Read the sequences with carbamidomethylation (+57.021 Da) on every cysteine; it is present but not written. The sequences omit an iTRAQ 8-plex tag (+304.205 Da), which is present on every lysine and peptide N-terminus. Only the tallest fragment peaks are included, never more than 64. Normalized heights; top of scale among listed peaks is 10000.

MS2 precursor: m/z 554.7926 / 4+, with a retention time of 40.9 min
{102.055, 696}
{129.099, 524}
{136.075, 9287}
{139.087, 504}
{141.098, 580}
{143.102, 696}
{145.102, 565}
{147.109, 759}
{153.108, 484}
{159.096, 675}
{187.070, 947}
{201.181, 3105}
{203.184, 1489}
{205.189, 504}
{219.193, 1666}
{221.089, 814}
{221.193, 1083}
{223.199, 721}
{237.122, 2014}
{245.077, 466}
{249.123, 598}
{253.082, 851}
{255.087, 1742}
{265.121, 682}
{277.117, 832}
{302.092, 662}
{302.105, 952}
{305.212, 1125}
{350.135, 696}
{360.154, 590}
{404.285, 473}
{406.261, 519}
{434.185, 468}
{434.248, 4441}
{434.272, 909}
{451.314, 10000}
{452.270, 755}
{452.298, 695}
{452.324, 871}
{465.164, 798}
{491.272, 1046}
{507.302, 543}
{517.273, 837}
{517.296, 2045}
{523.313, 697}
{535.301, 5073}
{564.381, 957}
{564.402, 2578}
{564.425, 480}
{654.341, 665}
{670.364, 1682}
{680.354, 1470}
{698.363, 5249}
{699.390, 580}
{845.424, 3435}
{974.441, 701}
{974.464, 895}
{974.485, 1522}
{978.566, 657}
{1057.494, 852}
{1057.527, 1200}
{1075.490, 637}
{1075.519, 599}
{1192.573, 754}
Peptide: ETYFETYGEDLLK
Estimated confidence: near certain, 99%
Molecular formula: C88[13C]14H154N20[15N]2O32 | Precursor mass error: -4.4 ppm | Order not shown by the fragments: G8-L11
Annotated peaks:
451.314 → y1
564.402 → y2
978.566 → y6
434.248 → b1
535.301 → b2
698.363 → b3
845.424 → b4
974.485 → b5
1075.519 → b6
452.270 → y5-18^2+
517.296 → b2-18
680.354 → b3-18
1057.527 → b6-18
406.261 → a1
507.302 → a2
670.364 → a3
187.070 → internal-GE
221.089 → internal-YG
245.077 → internal-ED
249.123 → internal-FE-28
277.117 → internal-FE
350.135 → internal-YGE
102.055 → imm E
136.075 → imm Y
305.212 → cleaved tag

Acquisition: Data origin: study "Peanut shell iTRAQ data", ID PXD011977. The sample was prepared from Arachis hypogaea. Sample conditions: run type: fraction series; material: shell; extract: high-pH reversed-phase peptide fraction; itraq channels: mixed treatment conditions. Protease for the digest: trypsin. The measurements were made on TripleTOF 5600.